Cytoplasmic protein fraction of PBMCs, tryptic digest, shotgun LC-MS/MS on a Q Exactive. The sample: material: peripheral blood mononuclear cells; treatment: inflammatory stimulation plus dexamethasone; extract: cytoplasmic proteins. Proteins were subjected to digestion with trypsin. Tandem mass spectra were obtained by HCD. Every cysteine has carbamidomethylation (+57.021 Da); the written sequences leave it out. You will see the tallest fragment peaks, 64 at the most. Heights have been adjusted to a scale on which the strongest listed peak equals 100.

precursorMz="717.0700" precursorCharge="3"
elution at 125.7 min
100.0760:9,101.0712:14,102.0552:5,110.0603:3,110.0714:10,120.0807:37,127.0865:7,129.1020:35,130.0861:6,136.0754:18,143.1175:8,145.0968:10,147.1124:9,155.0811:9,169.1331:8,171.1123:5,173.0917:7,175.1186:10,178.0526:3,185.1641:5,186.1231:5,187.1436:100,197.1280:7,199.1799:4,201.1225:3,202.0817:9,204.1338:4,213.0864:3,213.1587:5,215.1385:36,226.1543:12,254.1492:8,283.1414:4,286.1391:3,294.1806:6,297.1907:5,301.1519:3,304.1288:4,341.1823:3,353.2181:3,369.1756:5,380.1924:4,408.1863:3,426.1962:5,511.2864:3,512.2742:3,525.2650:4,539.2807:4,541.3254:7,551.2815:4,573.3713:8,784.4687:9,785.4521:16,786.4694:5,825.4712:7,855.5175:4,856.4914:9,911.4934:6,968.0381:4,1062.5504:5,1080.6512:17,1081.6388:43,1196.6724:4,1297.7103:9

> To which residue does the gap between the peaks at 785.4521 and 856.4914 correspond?
Peak-to-peak difference 71.0393; matches alanine (A), residue mass 71.0371.

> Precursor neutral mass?
2148.188 Da, where the mass equals 3 times (m/z − 1.00728).

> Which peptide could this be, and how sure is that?
TLLGDGPVVTDPKAPN[Deamidated]VVVTR (0.99)

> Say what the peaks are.
a2 187.1436, y10 1081.6388, b2 215.1385, y7 785.4521, int. PK 226.1543, y1 175.1186, y8 856.4914, int. GP 155.0811, y12 1297.7103, y5 573.3713, int. GPV 254.1492, int. LG-CO 143.1175, y16 2+ 825.4712, b2-H2O 197.1280, y10 2+ 541.3254, int. GP-CO 127.0865, y18 2+ 911.4934, int. LG 171.1123, int. PKA 297.1907, int. DGPV 369.1756, y11 1196.6724, b6-H2O 539.2807, y19 2+ 968.0381, int. DPK 341.1823, int. DP 213.0864, int. PVVTD 512.2742, int. GPVV 353.2181, int. VT 201.1225, int. LGD 286.1391

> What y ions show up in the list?
y1, y5, y7, y8, y10, y11, y12, y16, y18 and y19.